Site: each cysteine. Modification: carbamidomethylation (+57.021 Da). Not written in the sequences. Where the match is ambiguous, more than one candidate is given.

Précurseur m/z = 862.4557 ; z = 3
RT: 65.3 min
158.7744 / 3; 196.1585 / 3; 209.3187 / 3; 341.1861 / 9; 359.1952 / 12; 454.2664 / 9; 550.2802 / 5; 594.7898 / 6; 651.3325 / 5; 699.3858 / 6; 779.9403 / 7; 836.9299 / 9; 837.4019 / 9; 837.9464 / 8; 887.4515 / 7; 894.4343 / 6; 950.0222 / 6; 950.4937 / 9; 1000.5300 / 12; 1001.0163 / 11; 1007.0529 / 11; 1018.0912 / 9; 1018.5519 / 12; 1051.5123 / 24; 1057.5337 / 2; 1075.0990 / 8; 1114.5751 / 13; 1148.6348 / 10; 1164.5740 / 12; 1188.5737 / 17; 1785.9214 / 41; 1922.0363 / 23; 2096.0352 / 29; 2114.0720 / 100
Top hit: SGLTINTLINTVGIHPTTAEEFTR (90%)
Modifications: none; Share of listed intensity explained: 32%; Cleavages seen: 7 of 23; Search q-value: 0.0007; Species: Drosophila melanogaster; Observed mass: 2584.345 Da; Order taken from the database: S1-T4, I5-N6, T7-L8, N10-G13, P16-R24
Assignments: y9 = 1051.5123; y10 = 1188.5737; y10^2 = 594.7898; y11^2 = 651.3325; y15^2 = 836.9299; y16 = 1785.9214; y18^2 = 1000.5300; b4 = 359.1952; b4-H2O = 341.1861; b5-H2O = 454.2664

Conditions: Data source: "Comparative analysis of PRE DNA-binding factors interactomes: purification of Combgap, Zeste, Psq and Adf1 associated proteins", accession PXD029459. organism=Drosophila melanogaster. Recorded for this sample: strain: S2 cells; material: nuclear extract; extract: immunoprecipitation eluate. Proteins were subjected to digestion with trypsin. These spectra were measured on Orbitrap Fusion Lumos.